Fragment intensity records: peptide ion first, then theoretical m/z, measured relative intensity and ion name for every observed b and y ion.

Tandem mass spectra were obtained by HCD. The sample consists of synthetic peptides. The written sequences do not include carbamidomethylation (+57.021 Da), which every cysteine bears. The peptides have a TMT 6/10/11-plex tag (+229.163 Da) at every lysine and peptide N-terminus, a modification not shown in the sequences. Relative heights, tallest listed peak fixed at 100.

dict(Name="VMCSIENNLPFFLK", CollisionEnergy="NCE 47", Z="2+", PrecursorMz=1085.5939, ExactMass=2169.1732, peaks=[(329.239,100,"b1"),(376.276,50,"y1"),(460.279,44,"b2"),(489.360,21,"y2"),(620.310,33,"b3"),(636.428,10,"y3"),(707.342,37,"b4"),(783.497,3,"y4"),(820.426,12,"b5"),(880.549,6,"y5"),(921.478,3,"y13^2"),(949.468,11,"b6"),(1063.511,7,"b7"),(1177.554,5,"b8")])

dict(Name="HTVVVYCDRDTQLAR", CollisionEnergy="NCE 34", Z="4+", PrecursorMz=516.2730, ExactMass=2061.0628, peaks=[(175.119,13,"y1"),(184.118,5,"b1^2"),(234.642,17,"b2^2"),(246.156,3,"y2"),(284.176,19,"b3^2"),(333.710,14,"b4^2"),(359.240,3,"y3"),(367.229,26,"b1"),(383.245,1,"b5^2"),(430.241,18,"y7^2"),(433.203,2,"y10^3"),(468.277,38,"b2"),(487.754,8,"y8^2"),(567.345,34,"b3"),(567.770,34,"y9^2"),(588.346,11,"y5"),(649.301,100,"y10^2"),(666.414,16,"b4"),(698.836,93,"y11^2"),(703.373,3,"y6"),(748.370,89,"y12^2"),(765.482,3,"b5"),(797.904,6,"y13^2"),(848.428,1,"y14^2")])

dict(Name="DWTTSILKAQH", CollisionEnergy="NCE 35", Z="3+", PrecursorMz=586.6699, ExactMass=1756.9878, peaks=[(156.077,100,"y1"),(284.135,4,"y2"),(345.197,12,"b1"),(355.172,13,"y3"),(356.719,6,"y4^2"),(413.261,11,"y5^2"),(469.803,3,"y6^2"),(513.319,2,"y7^2"),(531.276,8,"b2"),(563.843,1,"y8^2"),(632.324,11,"b3"),(702.419,62,"b8^2"),(707.406,1,"y10^2"),(712.430,15,"y4"),(733.372,11,"b4"),(737.937,41,"b9^2"),(801.966,48,"b10^2"),(820.404,26,"b5"),(825.514,11,"y5"),(933.488,11,"b6"),(938.598,2,"y6"),(1025.630,1,"y7"),(1046.572,4,"b7")])

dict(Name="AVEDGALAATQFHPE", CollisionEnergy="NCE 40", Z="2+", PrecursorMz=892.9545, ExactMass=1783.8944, peaks=[(148.060,2,"y1"),(245.113,66,"y2"),(301.207,37,"b1"),(382.172,12,"y3"),(400.276,24,"b2"),(529.241,1,"y4"),(529.318,15,"b3"),(644.345,41,"b4"),(701.367,26,"b5"),(772.404,100,"b6"),(885.488,38,"b7"),(956.525,28,"b8"),(1027.562,14,"b9"),(1128.610,6,"b10"),(1256.668,3,"b11")])

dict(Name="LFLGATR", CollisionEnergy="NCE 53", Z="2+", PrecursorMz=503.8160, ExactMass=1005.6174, peaks=[(175.119,100,"y1"),(276.167,10,"y2"),(343.254,90,"b1"),(347.204,4,"y3"),(404.225,9,"y4"),(490.323,60,"b2"),(517.309,5,"y5"),(603.407,16,"b3"),(660.428,20,"b4"),(664.378,5,"y6"),(731.465,1,"b5")])

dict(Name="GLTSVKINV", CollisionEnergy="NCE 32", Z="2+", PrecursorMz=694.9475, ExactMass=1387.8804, peaks=[(232.129,2,"y2"),(287.192,18,"b1"),(400.276,35,"b2"),(401.273,5,"y5^2"),(501.323,20,"b3"),(522.845,75,"b6^2"),(579.387,94,"b7^2"),(588.355,12,"b4"),(636.408,100,"b8^2"),(687.424,27,"b5"),(702.471,26,"y4"),(801.540,8,"y5"),(888.572,20,"y6"),(989.619,24,"y7"),(1102.703,5,"y8")])

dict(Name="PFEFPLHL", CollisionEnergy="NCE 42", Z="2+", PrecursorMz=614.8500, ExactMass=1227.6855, peaks=[(132.102,1,"y1"),(269.161,47,"y2"),(327.223,2,"b1"),(382.245,2,"y3"),(474.291,18,"b2"),(479.298,4,"y4"),(603.334,100,"b3"),(750.402,79,"b4"),(847.455,24,"b5"),(960.539,13,"b6")])

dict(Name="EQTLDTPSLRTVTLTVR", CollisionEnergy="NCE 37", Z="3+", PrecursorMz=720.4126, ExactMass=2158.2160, peaks=[(175.119,29,"y1"),(274.187,2,"y2"),(359.213,11,"b1"),(375.235,2,"y3"),(487.271,7,"b2"),(529.838,2,"y9^2"),(573.354,1,"y10^2"),(588.319,9,"b3"),(589.367,4,"y5"),(621.880,6,"y11^2"),(672.404,100,"y12^2"),(685.878,2,"b10^2"),(688.435,4,"y6"),(701.403,6,"b4"),(729.917,2,"y13^2"),(785.936,1,"b12^2"),(786.459,2,"y14^2"),(789.483,8,"y7"),(816.430,46,"b5"),(836.459,4,"b13^2"),(836.983,5,"y15^2"),(893.001,4,"b14^2"),(901.013,3,"y16^2"),(917.478,6,"b6"),(943.525,5,"b15^2"),(993.059,3,"b16^2")])

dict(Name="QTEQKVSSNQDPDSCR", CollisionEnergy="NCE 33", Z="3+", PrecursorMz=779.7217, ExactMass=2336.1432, peaks=[(175.119,4,"y1"),(358.229,4,"b1"),(422.182,25,"y3"),(537.321,4,"b5^2"),(586.856,8,"b6^2"),(588.319,2,"b3"),(630.372,4,"b7^2"),(634.261,63,"y5"),(673.888,2,"b8^2"),(730.909,4,"b9^2"),(794.938,4,"b10^2"),(852.452,100,"b11^2"),(875.423,2,"y13^2"),(958.492,14,"b13^2"),(990.468,4,"y15^2"),(1082.023,2,"b15^2")])

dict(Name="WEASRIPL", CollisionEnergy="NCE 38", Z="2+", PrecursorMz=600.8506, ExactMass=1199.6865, peaks=[(132.102,2,"y1"),(229.155,65,"y2"),(342.239,4,"y3"),(416.250,21,"b1"),(430.235,100,"b5^2"),(486.777,14,"b6^2"),(498.340,2,"y4"),(535.303,6,"b7^2"),(545.292,21,"b2"),(585.372,3,"y5"),(616.329,18,"b3"),(656.409,18,"y6"),(703.361,10,"b4"),(785.452,15,"y7"),(859.462,3,"b5"),(972.546,6,"b6")])

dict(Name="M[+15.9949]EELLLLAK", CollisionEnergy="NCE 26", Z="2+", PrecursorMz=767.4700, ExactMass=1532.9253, peaks=[(376.276,68,"y1"),(377.206,31,"b1"),(447.313,100,"y2"),(506.248,24,"b2"),(560.397,78,"y3"),(635.291,35,"b3"),(673.481,76,"y4"),(748.375,35,"b4"),(786.565,49,"y5"),(861.459,49,"b5"),(899.649,38,"y6"),(974.543,56,"b6"),(1028.692,29,"y7"),(1087.627,50,"b7"),(1157.734,32,"y8"),(1158.664,44,"b8")])

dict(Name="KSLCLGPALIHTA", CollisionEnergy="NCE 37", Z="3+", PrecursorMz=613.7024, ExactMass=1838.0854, peaks=[(191.103,3,"y2"),(294.218,2,"b1^2"),(328.162,8,"y3"),(337.734,2,"b2^2"),(394.276,3,"b3^2"),(474.291,14,"b4^2"),(530.833,10,"b5^2"),(559.344,48,"b6^2"),(587.428,2,"b1"),(607.870,11,"b7^2"),(643.389,100,"b8^2"),(699.931,34,"b9^2"),(756.473,5,"b10^2"),(787.544,1,"b3"),(947.575,2,"b4"),(1060.659,2,"b5"),(1117.680,4,"b6"),(1285.770,1,"b8")])

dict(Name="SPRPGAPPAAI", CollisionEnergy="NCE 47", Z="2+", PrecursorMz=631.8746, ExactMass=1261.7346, peaks=[(132.102,28,"y1"),(203.139,20,"y2"),(274.176,4,"y3"),(317.202,65,"b1"),(362.719,27,"b5^2"),(371.229,34,"y4"),(398.237,29,"b6^2"),(446.764,94,"b7^2"),(468.282,100,"y5"),(495.290,54,"b8^2"),(530.809,19,"b9^2"),(539.319,3,"y6"),(566.327,5,"b10^2"),(570.356,9,"b3"),(596.340,1,"y7"),(667.409,2,"b4"),(693.393,7,"y8"),(724.430,13,"b5"),(795.467,18,"b6"),(849.494,1,"y9"),(946.547,13,"y10"),(989.573,2,"b8"),(1060.610,2,"b9")])